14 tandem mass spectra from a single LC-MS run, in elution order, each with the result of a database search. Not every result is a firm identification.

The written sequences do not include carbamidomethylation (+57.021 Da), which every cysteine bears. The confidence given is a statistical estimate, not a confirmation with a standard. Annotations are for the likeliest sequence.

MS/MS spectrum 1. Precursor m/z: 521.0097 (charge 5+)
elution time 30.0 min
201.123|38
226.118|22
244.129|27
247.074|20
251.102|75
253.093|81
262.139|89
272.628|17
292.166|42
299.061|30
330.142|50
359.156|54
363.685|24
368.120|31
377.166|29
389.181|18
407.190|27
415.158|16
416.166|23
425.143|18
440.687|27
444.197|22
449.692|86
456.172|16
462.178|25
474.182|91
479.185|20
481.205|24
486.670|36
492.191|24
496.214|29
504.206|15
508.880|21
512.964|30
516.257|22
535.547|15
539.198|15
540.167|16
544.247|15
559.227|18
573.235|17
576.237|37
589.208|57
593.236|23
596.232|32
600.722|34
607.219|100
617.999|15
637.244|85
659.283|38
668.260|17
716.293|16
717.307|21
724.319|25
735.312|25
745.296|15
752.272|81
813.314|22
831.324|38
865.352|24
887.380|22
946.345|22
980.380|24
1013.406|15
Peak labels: -
Peptide matches: no confident match

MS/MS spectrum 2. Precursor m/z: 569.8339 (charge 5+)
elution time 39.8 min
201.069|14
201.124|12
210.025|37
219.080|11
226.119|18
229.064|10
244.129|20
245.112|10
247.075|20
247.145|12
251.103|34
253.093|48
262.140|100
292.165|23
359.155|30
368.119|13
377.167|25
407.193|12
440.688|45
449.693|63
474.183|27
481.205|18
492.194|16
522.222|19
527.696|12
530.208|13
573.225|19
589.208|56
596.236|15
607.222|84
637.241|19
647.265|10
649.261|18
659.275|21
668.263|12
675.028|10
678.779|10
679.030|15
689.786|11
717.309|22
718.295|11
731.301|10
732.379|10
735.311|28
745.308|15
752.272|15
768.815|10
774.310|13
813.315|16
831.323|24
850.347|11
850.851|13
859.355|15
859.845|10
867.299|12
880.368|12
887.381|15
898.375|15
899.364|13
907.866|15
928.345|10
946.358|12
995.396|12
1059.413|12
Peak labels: -
Peptide matches: unassigned

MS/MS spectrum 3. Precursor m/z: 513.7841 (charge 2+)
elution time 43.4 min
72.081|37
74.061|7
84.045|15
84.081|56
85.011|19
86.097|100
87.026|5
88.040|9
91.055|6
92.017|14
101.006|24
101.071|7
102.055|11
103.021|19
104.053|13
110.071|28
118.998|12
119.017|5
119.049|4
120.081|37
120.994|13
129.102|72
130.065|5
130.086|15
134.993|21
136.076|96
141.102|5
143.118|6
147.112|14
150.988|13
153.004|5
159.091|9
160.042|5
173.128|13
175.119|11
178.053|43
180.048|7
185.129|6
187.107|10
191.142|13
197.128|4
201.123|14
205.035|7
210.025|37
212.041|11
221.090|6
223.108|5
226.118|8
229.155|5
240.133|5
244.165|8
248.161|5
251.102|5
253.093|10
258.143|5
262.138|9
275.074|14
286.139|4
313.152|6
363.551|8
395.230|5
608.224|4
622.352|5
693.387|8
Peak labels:
72.081: imm. V
74.061: imm. T
84.081: imm. K-NH3
86.097: imm. L/I
120.081: imm. F
129.102: y1-H2O
130.086: y1-NH3
136.076: imm. Y
147.112: y1
221.090: b2
248.161: y2
395.230: y3
622.352: y6
693.387: y7
Peptide matches:
- YGLAAGVFTK	moderate, 80%

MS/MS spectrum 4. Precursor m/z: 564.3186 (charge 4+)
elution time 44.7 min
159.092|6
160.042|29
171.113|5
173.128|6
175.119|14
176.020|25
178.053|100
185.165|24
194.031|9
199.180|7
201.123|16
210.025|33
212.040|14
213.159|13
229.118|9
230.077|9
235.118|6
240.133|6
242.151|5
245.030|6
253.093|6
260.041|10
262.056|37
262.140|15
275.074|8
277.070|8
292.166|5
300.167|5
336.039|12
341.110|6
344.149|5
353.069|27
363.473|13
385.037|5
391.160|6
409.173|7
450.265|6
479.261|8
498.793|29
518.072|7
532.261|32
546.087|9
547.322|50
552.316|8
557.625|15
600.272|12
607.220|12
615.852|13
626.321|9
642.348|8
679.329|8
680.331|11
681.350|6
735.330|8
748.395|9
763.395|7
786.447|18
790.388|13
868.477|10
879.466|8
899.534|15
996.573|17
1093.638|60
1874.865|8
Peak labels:
185.165: a2
213.159: b2
292.166: int(PPP)
450.265: y7^2
479.261: int(DLLH)
498.793: y8^2
547.322: y9^2
615.852: y10^2
786.447: y13^2
899.534: y7
996.573: y8
1093.638: y9
Peptide matches:
- VLQNDIDLLHPPPELEKRK	strong, 90%
Intensity explained: 28%; Backbone bonds with an ion: 6 of 18; Protein: Small ribosomal subunit protein eS27w (RPS27D, Q8L953); Protein's organism: Arabidopsis thaliana; Stretches of unproven order: V1-L2, Q3-I6, D7-L9, P13-K19

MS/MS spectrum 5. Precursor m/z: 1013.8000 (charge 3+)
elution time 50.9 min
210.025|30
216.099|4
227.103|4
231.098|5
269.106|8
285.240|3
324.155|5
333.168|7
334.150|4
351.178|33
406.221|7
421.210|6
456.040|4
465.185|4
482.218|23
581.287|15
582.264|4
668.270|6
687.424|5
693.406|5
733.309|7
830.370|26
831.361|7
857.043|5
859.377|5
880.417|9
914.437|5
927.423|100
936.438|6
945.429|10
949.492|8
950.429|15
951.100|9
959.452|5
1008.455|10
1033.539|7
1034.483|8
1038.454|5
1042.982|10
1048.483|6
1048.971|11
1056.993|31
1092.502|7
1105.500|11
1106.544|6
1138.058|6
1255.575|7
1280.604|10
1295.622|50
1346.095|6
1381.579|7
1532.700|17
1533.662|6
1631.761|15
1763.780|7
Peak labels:
216.099: int(SAG)
227.103: int(PE)
269.106: int(HM)
324.155: int(PPE)
333.168: b3-H2O
334.150: b3-NH3
351.178: b3
421.210: int(PPPE)
482.218: b4
581.287: b5
668.270: int(PPPECS)
830.370: y8
859.377: b7
927.423: y9
1048.483: b17-NH3^2
1056.993: b17^2
1105.500: b18^2
Peptide matches:
- VNHMVYDYCTDKSRFPVPPPECSAGI	strong, 90%
Intensity explained: 46%; Backbone bonds with an ion: 6 of 25; Stretches of unproven order: V1-H3, Y6-D7, Y8-V17, P19-I26

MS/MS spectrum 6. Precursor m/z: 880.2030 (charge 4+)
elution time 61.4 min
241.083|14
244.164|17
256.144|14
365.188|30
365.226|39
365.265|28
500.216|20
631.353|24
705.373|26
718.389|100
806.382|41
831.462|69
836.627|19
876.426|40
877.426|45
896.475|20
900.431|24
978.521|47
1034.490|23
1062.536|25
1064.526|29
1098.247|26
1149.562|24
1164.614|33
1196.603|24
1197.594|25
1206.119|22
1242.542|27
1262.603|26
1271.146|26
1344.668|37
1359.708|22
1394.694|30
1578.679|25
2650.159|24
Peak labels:
631.353: y5
718.389: y6
831.462: y7
978.521: y8
1164.614: y10
1197.594: b22-NH3^2
1206.119: b22^2
1262.603: y11-NH3
Peptide matches:
- VQTSSGEKPVRELVKDDAWLDGEFISTVQQR	weak, 60%

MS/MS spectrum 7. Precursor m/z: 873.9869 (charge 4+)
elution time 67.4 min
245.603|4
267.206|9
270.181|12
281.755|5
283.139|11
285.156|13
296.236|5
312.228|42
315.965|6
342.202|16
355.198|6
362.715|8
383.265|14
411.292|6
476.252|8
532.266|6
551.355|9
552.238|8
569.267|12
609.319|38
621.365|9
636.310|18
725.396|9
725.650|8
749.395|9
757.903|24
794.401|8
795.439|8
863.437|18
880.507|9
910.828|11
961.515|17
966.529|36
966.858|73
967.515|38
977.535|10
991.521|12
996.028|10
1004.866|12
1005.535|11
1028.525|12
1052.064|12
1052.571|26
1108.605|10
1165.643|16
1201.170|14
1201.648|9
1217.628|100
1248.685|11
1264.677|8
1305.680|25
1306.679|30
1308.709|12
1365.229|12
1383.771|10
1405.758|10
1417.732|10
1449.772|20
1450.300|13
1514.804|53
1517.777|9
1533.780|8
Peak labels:
270.181: int(VVA)
283.139: int(ANP)
285.156: int(VAN)
312.228: b3
355.198: int(PEK)
383.265: int(LVVA)
411.292: b4
476.252: int(KEFA)
569.267: int(PANTNA)
609.319: y10^2
636.310: y5
749.395: y6
757.903: y13^2
863.437: y7
966.529: y26^3
966.858: y26^3 isotope
991.521: y8
1052.064: y18^2
1052.571: y18^2 isotope
1108.605: y19^2
1217.628: y10
1248.685: y22-H2O^2
1365.229: y24^2
1417.732: y12
1514.804: y13
Peptide matches:
- VLVVANPANTNALILKEFAPSIPEKNISCLTR	strong, 90%
Intensity explained: 58%; Backbone bonds with an ion: 13 of 31; Stretches of unproven order: V1-V3, A5-N6, P7-A8, N9-L13, L15-A19, S21-I22, P23-E24, S28-R32

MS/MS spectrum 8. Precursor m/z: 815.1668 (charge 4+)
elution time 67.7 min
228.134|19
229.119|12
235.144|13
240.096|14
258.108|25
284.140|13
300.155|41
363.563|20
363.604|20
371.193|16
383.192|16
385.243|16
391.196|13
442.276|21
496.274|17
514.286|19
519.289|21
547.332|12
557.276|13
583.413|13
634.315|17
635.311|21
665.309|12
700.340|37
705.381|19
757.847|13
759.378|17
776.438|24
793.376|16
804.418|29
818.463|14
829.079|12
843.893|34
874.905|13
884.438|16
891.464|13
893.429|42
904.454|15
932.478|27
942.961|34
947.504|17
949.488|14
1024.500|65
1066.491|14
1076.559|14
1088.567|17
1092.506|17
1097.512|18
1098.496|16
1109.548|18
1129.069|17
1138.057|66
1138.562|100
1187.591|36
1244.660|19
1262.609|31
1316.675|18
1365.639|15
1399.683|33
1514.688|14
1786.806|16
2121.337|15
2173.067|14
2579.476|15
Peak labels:
228.134: int(GGI)
300.155: int(LDA)
371.193: int(IEQ)
391.196: int(GGIY)
496.274: b5-H2O
514.286: b5
700.340: y12^2
757.847: y13^2
776.438: y6
793.376: y14^2
843.893: y15^2
891.464: y7
893.429: y16^2
942.961: y17^2
1024.500: y18^2
1109.548: y20^2
1129.069: y21-H2O^2
1138.057: y21^2
1138.562: y21^2 isotope
1187.591: y22^2
1262.609: y11
1399.683: y12
1514.688: y13
Peptide matches:
- TILDAIEQVGGIYVVTADHGNAEDMVKRDK	strong, 90%
Intensity explained: 51%; Backbone bonds with an ion: 14 of 29; Stretches of unproven order: T1-A5, I6-Q8, G11-I12, G20-E23, M25-K30
Probable co-eluting peptide: GLVPLVGSNNESWCQGLDGLSSR (3+), giving y5 519.289, y6 634.315, y8 804.418, y9 932.478, y10 1092.506

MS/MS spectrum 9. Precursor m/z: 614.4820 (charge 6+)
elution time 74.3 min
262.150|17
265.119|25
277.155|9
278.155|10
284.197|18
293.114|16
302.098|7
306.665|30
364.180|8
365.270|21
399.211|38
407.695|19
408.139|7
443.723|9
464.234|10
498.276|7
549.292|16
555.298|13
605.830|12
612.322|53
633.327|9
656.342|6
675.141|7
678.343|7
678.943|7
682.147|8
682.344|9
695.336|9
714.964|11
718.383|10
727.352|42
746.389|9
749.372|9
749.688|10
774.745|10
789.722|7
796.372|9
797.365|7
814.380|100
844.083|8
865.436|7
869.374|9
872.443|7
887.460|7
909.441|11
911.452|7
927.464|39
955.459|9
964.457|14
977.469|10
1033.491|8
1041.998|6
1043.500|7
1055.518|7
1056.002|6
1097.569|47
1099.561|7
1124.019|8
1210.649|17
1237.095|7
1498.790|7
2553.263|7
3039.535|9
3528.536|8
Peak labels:
262.150: y2
265.119: int(YE-CO)
277.155: b2
278.155: y5^2
284.197: int(LIG)
293.114: int(YE)
302.098: int(DEG)
306.665: y6^2
364.180: y7^2
399.211: y3
407.695: y8^2
408.139: int(YED)
464.234: y9^2
498.276: y4
549.292: y11^2
555.298: y5
605.830: y12^2
612.322: y6
727.352: y7
796.372: y8-H2O
797.365: y8-NH3
814.380: y8
909.441: y9-H2O
927.464: y9
964.457: b8-H2O
1097.569: y11
1210.649: y12
Peptide matches:
- IYEDEGFKYISQSFEKGTVHLIGLLSDGGVHSR	strong, 90%
Intensity explained: 66%; Backbone bonds with an ion: 11 of 32; Stretches of unproven order: I1-Y2, E3-L21, G23-L24, S32-R33

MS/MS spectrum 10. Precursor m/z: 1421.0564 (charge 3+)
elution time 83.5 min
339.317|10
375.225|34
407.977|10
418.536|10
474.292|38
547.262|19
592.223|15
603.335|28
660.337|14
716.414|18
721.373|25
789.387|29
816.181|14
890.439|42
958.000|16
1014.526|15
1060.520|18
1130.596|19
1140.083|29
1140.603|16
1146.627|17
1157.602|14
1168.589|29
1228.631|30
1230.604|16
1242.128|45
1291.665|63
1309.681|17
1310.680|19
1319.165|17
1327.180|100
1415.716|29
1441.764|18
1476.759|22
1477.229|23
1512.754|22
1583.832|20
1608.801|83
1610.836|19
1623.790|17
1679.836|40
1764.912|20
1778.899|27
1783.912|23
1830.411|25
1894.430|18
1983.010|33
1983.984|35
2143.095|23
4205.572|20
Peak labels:
375.225: y3
474.292: y4
547.262: b4
592.223: int(PSDYE)
603.335: y5
660.337: b5
716.414: y6
721.373: b13^2
789.387: b6
890.439: b7
958.000: b18^2
1060.520: y19^2
1140.083: b21^2
1146.627: y10
1157.602: b10
1168.589: b22^2
1228.631: b11
1230.604: y22-H2O^2
1242.128: b23^2
1291.665: b24^2
1309.681: y11
1310.680: y11 isotope
1327.180: b25^2
1441.764: b13
1476.759: b28^2
1512.754: b14
1583.832: b15
1608.801: y14
1679.836: y15
1778.899: y16
1783.912: b17
1894.430: b35^2
1983.010: y18
Peptide matches:
- FRQDIETPGLANVAATVMNLHGFVAPSDYETSLIEVVEK	very strong, 99%
Intensity explained: 75%; Backbone bonds with an ion: 23 of 38; Stretches of unproven order: F1-D4, P8-L10, N12-V13, T16-V17, N19-L20, P26-D28, E30-L33, V37-K39

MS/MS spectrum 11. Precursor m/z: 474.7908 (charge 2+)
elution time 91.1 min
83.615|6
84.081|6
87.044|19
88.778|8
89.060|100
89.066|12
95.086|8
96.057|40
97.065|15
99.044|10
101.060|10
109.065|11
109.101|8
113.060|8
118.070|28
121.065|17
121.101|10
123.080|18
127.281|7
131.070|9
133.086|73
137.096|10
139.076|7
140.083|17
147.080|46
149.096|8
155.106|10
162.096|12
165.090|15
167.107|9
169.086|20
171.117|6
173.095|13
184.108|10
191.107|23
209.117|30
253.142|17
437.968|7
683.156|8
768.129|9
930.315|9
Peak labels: -
Peptide matches: no peptide assigned

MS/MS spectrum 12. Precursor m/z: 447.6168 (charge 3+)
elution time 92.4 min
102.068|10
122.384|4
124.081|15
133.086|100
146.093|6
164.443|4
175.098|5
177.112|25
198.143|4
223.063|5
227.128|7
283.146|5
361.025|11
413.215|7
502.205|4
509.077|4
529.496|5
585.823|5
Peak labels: -
Peptide matches: not identified

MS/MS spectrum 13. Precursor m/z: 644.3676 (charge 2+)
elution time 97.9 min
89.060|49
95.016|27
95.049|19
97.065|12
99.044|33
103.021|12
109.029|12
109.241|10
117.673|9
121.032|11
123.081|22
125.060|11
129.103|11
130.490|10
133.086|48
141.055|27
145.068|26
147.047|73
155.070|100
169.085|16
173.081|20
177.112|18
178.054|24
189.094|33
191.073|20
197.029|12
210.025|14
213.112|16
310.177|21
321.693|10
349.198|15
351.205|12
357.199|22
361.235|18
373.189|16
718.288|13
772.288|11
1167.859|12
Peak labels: -
Peptide matches: unassigned

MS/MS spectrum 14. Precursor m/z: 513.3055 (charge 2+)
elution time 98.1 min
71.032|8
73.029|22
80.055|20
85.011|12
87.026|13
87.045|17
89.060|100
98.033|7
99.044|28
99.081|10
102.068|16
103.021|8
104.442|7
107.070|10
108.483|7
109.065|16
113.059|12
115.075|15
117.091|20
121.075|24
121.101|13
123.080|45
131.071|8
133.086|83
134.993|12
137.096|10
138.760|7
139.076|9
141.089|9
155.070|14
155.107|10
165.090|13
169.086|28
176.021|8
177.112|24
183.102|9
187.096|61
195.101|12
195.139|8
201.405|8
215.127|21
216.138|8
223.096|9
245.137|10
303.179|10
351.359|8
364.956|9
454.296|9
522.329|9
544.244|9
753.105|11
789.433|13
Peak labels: -
Peptide matches: no peptide assigned

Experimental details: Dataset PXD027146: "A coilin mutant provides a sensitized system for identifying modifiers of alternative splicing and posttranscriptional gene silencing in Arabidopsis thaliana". Sample source (organism): Arabidopsis thaliana. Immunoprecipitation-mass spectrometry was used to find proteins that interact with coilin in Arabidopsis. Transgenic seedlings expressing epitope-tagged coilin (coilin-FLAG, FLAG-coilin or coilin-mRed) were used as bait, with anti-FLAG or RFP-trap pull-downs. Experimental condition: strain: Col-0; material: seedlings; time: 2 weeks old. enzyme=trypsin. Fragment spectra were generated by HCD and measured on Q Exactive.